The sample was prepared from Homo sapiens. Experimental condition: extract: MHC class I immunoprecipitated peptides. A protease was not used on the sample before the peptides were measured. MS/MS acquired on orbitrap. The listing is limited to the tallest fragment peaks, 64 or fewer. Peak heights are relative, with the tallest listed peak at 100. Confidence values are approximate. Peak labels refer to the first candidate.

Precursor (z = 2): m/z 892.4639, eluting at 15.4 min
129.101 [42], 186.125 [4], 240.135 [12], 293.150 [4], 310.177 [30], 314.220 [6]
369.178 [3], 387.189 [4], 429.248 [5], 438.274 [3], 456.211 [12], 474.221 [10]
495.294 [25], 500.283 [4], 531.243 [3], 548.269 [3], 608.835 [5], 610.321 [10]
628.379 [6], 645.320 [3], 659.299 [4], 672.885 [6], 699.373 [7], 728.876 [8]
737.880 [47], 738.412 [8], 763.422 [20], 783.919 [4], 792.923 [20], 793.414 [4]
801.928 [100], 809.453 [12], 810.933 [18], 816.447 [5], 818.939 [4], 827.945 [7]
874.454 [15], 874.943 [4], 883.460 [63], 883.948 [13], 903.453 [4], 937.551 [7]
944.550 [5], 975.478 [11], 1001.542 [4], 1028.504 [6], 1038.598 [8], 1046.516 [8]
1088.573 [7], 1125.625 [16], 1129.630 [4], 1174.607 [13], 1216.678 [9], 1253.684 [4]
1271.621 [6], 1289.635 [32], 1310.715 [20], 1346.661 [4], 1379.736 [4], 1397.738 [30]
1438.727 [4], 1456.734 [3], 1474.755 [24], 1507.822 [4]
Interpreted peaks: 801.93 -> b15 2+, 883.46 -> p-H2O 2+, 737.88 -> b14 2+, 1289.64 -> b12, 1397.74 -> y13, 310.18 -> y2, 495.29 -> y4, 1474.76 -> b14, 763.42 -> y14 2+, 1310.72 -> y12, 792.92 -> b15-H2O 2+, 1125.63 -> y10, 883.95 -> p-NH3 2+, 1174.61 -> b11, 809.45 -> y7, 456.21 -> b4-H2O, 975.48 -> b9, 474.22 -> b4, 610.32 -> y5, 728.88 -> b14-H2O 2+, 738.41 -> y6, 1038.60 -> y9, 1046.52 -> b10, 827.95 -> y15 2+, 937.55 -> y8, 699.37 -> y13 2+, 1271.62 -> b12-H2O, 1028.50 -> b10-H2O, 314.22 -> internal-GKK, 429.25 -> internal-KDGK, 1253.68 -> y11, 793.41 -> b15-NH3 2+, 1346.66 -> b13, 1507.82 -> y14-H2O, 387.19 -> b3, 186.13 -> internal-GK, 659.30 -> b6, 818.94 -> y15-H2O 2+, 293.15 -> y2-NH3, 1379.74 -> y13-H2O, 1456.73 -> b14-H2O, 438.27 -> y3, 645.32 -> b12 2+, 531.24 -> b5, 369.18 -> b3-H2O
Best hit: [+42.0106]-SEKSGQSTKAKDGKKY (high, 99%)
Molecular formula: C75H126N22O28 | Precursor mass error: +1.2 ppm | Cleavages seen: 15 of 15 | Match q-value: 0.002 | Order not shown by the fragments: none